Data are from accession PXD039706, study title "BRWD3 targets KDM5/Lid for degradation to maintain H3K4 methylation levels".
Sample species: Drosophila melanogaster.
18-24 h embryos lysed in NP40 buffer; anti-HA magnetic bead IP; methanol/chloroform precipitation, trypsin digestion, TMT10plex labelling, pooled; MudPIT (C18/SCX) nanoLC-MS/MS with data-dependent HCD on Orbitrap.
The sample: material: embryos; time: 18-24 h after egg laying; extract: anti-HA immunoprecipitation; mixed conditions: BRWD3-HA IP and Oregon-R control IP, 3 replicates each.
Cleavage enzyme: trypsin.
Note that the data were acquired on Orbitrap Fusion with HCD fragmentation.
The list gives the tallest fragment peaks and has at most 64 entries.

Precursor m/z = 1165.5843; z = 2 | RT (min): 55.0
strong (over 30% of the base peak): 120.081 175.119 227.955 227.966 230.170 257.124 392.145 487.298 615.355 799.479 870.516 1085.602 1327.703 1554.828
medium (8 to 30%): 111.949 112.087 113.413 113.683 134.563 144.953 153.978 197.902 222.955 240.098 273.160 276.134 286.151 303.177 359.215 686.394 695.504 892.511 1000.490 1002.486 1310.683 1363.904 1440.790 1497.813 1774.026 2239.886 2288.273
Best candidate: (+42.01)-SDFQQQGGINQSQALAQAIQR
Assignment confidence: 90%
Modifications: acetylation on the N-terminus
Share of listed intensity explained: 62%
Bond coverage: 13 of 20
Taxon: Drosophila melanogaster
Order taken from the database: S1-F3, N10-Q11, S12-Q13, A18-I19
Ions assigned:
  112.09 R-NH3 immonium
  120.08 F immonium
  175.12 y1
  257.12 int(QQ)
  276.13 int(FQ)
  286.15 y2-NH3
  303.18 y2
  392.15 b3
  487.30 y4
  615.36 y5
  686.39 y6
  799.48 y7
  870.52 y8
  1085.60 y10
  1310.68 y12-NH3
  1327.70 y12
  1440.79 y13
  1497.81 y14
  1554.83 y15